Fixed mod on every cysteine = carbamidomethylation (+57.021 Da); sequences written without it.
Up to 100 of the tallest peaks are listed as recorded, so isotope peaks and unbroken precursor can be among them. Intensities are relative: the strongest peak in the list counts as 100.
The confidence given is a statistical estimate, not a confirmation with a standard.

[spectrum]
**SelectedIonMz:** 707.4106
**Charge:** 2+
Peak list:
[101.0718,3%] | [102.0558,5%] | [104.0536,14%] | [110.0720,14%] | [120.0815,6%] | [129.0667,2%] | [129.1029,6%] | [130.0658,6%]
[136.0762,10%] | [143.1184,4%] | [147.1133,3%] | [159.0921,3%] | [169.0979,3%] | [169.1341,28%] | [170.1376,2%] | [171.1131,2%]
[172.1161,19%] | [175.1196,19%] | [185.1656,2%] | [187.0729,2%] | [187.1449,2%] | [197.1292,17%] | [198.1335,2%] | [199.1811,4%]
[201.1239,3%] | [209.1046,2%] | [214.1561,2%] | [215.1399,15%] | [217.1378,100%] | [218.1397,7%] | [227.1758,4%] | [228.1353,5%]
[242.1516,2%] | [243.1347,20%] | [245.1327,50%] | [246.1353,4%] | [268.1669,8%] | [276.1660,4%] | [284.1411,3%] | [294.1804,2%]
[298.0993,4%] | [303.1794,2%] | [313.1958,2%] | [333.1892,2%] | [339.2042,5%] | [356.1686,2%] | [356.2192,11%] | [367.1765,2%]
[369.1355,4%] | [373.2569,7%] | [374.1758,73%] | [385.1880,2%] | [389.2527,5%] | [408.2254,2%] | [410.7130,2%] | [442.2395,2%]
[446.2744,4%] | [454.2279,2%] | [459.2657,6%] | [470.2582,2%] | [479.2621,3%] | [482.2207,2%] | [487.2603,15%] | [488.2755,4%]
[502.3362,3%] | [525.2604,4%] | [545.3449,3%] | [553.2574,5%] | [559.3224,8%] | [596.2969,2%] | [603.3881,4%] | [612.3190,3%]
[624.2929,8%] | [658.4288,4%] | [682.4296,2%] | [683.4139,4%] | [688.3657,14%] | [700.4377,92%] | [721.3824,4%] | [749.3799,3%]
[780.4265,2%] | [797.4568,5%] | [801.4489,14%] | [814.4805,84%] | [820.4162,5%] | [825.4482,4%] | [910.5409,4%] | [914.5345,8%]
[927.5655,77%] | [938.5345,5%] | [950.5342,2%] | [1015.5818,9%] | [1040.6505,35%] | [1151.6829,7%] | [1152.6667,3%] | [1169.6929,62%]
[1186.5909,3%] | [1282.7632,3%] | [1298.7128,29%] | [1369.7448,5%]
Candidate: MIEILNPTLLTR (secure)
Calculated mass: 1412.8061 Da
Error: +0.4 ppm
Bond coverage: 10 of 11
Species: Streptomyces rimosus
Ion assignments: 175.1196: y1; 276.1660: y2; 389.2527: y3; 502.3362: y4; 603.3881: y5; 700.4377: y6; 814.4805: y7; 927.5655: y8; 1040.6505: y9; 1169.6929: y10; 245.1327: b2; 374.1758: b3; 487.2603: b4; 682.4296: y6-H2O; 683.4139: y6-NH3; 797.4568: y7-NH3; 910.5409: y8-NH3; 1151.6829: y10-H2O; 1152.6667: y10-NH3; 356.1686: b3-H2O; 217.1378: a2; 459.2657: a4; 187.1449: internal-TL-CO; 197.1292: internal-TL-H2O; 199.1811: internal-IL-CO; 215.1399: internal-TL; 227.1758: internal-IL; 228.1353: internal-LN; 243.1347: internal-IE; 356.2192: internal-IEI; 102.0558: imm(E); 104.0536: imm(M); 198.1335: internal-TL-H2O+i; 218.1397: a2+i; 246.1353: b2+i

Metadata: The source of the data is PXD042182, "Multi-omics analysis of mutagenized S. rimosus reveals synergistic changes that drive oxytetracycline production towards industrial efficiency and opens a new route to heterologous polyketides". Origin (species): Streptomyces rimosus subsp. rimosus. Sample details: material: cells. Protease for the digest: trypsin. The measurements were made on Q Exactive HF. Multiply charged fragments may be listed at their singly charged m/z, since the data were charge-deconvoluted.